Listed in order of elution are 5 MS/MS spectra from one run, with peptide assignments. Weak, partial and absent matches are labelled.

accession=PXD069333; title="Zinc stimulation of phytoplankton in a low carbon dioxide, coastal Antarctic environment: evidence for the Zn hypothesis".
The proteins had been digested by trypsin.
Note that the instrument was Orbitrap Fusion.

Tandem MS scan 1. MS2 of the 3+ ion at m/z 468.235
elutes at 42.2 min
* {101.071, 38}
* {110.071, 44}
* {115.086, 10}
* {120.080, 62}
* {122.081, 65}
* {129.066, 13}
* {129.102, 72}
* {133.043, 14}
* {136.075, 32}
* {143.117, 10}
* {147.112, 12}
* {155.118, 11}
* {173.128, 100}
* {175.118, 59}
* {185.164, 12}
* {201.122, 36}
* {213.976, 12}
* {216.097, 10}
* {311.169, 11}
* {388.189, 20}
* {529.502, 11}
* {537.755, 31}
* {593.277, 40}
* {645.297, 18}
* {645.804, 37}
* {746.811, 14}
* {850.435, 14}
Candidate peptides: unassigned
Neutral mass: 1401.683 Da

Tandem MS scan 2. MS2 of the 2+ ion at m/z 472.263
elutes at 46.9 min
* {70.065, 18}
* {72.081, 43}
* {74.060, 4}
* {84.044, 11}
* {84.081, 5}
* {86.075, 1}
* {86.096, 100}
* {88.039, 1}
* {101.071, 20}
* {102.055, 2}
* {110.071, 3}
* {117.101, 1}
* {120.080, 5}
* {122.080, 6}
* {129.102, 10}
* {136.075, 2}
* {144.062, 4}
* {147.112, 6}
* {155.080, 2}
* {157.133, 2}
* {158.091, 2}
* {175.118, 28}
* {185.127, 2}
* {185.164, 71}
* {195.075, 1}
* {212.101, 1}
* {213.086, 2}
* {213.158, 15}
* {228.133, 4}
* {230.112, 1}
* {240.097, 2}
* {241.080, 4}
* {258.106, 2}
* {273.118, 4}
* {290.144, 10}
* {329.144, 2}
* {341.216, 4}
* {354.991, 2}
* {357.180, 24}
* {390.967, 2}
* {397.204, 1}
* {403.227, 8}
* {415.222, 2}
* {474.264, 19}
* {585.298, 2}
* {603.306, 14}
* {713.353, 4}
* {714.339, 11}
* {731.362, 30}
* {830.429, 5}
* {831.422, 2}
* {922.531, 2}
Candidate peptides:
* LVQEALDR | 0.98
Matched intensity: 84%
Cleavages seen: 7 of 7
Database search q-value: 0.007
Neutral mass: 942.511 Da
Residues whose order the peaks leave open: none
Ion assignments: 72.08 is imm V, 84.04 is imm E-H2O, 86.10 is imm L/I, 88.04 is imm D, 101.07 is imm Q, 102.06 is imm E, 157.13 is internal AL-CO, 158.09 is y1-NH3, 175.12 is y1, 185.13 is internal AL, 185.16 is a2, 213.16 is b2, 228.13 is internal VQ, 230.11 is internal QE-CO, 240.10 is internal QE-H2O, 258.11 is internal QE, 273.12 is y2-NH3, 290.14 is y2, 329.14 is internal QEA, 341.22 is b3, 357.18 is y6-H2O²⁺, 403.23 is y3, 474.26 is y4, 585.30 is y5-H2O, 603.31 is y5, 713.35 is y6-H2O, 714.34 is y6-NH3, 731.36 is y6, 830.43 is y7

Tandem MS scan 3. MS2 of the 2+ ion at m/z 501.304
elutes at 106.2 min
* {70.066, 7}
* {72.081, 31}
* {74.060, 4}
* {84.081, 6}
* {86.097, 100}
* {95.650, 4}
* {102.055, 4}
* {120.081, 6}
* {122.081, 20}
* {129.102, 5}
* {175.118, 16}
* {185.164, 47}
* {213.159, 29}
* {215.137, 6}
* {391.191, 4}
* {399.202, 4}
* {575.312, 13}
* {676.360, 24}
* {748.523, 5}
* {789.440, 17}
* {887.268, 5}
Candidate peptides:
* LVITALTDR | 0.90
Matched intensity: 82%
Cleavages seen: 5 of 8
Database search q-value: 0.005
Neutral mass: 1000.593 Da
Residues whose order the peaks leave open: L1-V2, A5-L6, T7-D8
Ion assignments: 72.08 is imm V, 74.06 is imm T, 86.10 is imm L/I, 175.12 is y1, 185.16 is a2, 213.16 is b2, 215.14 is internal IT, 391.19 is y3, 575.31 is y5, 676.36 is y6, 789.44 is y7

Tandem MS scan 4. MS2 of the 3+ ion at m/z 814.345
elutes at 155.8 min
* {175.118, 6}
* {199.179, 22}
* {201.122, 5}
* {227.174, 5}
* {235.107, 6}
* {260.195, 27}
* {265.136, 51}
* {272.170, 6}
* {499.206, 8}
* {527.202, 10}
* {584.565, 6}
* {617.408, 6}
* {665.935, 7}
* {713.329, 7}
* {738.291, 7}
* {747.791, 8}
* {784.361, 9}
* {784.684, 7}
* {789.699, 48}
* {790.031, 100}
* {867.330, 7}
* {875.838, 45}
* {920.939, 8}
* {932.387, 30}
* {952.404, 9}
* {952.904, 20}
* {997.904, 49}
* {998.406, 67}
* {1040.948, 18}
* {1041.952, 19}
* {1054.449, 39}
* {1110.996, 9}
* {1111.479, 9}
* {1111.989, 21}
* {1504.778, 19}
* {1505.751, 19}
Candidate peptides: unidentified
Neutral mass: 2440.013 Da

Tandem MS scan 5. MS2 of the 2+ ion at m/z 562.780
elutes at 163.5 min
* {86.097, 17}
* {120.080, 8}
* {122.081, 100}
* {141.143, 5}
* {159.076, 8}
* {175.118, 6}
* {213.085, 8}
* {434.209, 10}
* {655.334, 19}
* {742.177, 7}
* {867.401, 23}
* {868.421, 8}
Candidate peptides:
* SAVKEAC[+57.0215]GFR | 0.75
Neutral mass: 1123.545 Da
Ion assignments: 120.08 is imm F, 159.08 is b2, 175.12 is y1, 434.21 is y7²⁺, 867.40 is y7